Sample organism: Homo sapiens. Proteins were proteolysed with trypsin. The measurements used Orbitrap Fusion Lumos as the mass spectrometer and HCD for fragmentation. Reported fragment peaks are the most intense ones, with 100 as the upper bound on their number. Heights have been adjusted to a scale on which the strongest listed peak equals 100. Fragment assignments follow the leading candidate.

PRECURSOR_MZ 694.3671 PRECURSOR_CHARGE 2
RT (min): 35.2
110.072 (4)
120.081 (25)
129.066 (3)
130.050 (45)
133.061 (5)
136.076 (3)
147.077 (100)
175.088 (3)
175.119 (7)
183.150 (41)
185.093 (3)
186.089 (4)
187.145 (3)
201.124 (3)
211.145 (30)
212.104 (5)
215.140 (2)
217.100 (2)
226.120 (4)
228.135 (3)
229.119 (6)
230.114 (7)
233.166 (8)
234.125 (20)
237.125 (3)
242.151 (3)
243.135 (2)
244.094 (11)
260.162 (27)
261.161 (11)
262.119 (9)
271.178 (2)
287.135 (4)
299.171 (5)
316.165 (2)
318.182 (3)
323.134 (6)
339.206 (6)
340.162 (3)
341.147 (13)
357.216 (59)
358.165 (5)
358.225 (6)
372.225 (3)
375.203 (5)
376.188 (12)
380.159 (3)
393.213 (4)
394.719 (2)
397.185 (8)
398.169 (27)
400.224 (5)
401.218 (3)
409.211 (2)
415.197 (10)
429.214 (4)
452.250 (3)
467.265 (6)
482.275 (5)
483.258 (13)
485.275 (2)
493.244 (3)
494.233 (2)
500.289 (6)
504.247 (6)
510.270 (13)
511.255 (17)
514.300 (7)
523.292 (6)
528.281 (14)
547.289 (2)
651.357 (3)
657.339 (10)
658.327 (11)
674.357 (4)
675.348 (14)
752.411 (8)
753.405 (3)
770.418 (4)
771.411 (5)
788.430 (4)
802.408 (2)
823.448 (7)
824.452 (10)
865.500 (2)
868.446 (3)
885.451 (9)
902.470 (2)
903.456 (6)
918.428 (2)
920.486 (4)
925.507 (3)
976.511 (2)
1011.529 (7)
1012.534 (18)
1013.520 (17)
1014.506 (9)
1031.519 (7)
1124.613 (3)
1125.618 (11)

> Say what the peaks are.
120.081 (immonium F), 129.066 (y1-H2O), 130.050 (y1-NH3), 147.077 (y1), 183.150 (PL-CO internal), 186.089 (QG internal), 201.124 (LD-CO internal), 211.145 (PL internal), 212.104 (b2-H2O), 226.120 (QP internal), 229.119 (LD internal), 230.114 (b2), 233.166 (IF-CO internal), 242.151 (y2-H2O), 243.135 (y2-NH3), 244.094 (DQ internal), 260.162 (y2), 261.161 (IF internal), 287.135 (TQG internal), 299.171 (QGI internal), 318.182 (GIF internal), 339.206 (y3-H2O), 340.162 (b3-H2O), 341.147 (b3-NH3), 357.216 (y3), 376.188 (FLD internal), 397.185 (b4-H2O), 398.169 (b4-NH3), 400.224 (TQGI internal), 415.197 (b4), 467.265 (y4-H2O), 485.275 (y4), 504.247 (FLDQ internal), 510.270 (b5-H2O), 511.255 (b5-NH3), 528.281 (b5), 657.339 (b6-H2O), 658.327 (b6-NH3), 675.348 (b6), 770.418 (b7-H2O), 771.411 (b7-NH3), 788.430 (b7), 885.451 (b8-H2O), 903.456 (b8), 1013.520 (b9-H2O), 1031.519 (b9)

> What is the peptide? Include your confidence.
1. QTQGIFLDQPLQ [near certain, 99%]

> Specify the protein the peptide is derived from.
Triacylglycerol hydrolase DDHD2 (DDHD2, O94830), residues 700 to 711.